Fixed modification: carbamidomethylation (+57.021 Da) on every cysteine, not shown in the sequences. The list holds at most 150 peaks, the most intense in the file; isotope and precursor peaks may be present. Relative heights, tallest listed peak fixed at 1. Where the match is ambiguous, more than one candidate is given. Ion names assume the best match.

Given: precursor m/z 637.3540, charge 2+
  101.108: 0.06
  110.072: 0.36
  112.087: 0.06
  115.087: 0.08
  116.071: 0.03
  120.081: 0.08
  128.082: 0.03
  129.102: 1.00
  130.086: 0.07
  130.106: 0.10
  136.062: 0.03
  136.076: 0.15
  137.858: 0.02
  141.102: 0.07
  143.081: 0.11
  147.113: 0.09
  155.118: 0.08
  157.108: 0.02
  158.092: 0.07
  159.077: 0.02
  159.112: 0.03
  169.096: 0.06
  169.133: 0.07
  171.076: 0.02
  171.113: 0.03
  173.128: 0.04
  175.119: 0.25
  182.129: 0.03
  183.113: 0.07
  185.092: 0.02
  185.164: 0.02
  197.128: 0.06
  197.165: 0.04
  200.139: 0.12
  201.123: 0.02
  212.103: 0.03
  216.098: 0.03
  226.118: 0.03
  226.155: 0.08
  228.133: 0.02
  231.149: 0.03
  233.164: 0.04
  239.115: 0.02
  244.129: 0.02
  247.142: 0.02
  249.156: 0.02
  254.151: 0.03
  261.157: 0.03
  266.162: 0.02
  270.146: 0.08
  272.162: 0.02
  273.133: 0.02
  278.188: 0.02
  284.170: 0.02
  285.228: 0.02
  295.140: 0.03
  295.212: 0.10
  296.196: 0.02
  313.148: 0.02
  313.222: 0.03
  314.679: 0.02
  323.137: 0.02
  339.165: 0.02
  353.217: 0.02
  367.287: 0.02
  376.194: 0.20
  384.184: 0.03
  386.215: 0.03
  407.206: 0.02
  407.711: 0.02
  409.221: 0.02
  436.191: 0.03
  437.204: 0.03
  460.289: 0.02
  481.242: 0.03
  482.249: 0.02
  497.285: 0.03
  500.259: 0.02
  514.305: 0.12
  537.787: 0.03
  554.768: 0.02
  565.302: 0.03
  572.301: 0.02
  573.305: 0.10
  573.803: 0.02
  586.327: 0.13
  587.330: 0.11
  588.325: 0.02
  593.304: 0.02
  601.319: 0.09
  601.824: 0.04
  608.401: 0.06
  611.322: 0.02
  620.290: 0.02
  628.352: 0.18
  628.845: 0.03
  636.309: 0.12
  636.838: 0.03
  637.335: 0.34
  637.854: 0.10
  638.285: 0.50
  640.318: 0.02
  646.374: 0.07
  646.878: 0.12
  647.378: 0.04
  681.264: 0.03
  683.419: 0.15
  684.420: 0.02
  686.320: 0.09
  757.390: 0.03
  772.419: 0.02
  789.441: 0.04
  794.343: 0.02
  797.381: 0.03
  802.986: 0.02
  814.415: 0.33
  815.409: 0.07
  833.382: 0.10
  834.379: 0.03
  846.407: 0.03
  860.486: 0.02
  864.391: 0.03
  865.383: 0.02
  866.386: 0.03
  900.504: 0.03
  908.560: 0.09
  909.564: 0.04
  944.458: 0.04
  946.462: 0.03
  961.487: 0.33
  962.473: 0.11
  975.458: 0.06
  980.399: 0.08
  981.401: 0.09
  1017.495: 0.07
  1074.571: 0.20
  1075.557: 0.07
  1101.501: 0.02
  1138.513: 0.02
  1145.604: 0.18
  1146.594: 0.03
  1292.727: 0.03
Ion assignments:
y1-H2O: 129.102
y8: 961.487
y7: 814.415
y9: 1074.571
y10: 1145.604
y5: 628.352
b2: 200.139
y4: 514.305
b3-H2O: 295.212
y1-H2O M+1: 130.106
y10 2+: 573.305
y1: 147.113
F immonium: 120.081
b2-NH3: 183.113
y1-NH3: 130.086
a1: 101.108
R-NH3 immonium: 112.087
y8-NH3: 944.458
y7-NH3: 797.381
b3: 313.222
y6: 757.390
precursor-NH3 2+: 628.845
y9 2+: 537.787
y8 2+: 481.242
b2-H2O: 182.129
y4-NH3: 497.285
y5-NH3: 611.322
y10 2+ M+1: 573.803
a3: 285.228
b3-NH3: 296.196
b4: 460.289
y5 2+: 314.679
y7 2+: 407.711
int(NPNR): 482.249
Best candidate: KALFGENPNRK [high, 98%]
Chemical formula: C56H92N18O16; Theoretical neutral mass: 1272.6939 Da; Share of listed intensity explained: 37%; Backbone bonds with an ion: 8 of 10; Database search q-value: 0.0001; Measured neutral mass: 1272.693 Da; Order not shown by the fragments: P8-R10

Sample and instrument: The sample was sourced from Neurospora crassa. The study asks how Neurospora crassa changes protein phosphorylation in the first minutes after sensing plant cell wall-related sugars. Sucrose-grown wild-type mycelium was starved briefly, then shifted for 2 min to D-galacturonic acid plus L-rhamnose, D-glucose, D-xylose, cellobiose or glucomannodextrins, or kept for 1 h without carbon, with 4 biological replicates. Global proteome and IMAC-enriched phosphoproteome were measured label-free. Enzymatic digestion was performed using trypsin. The mass spectrometer was Q Exactive.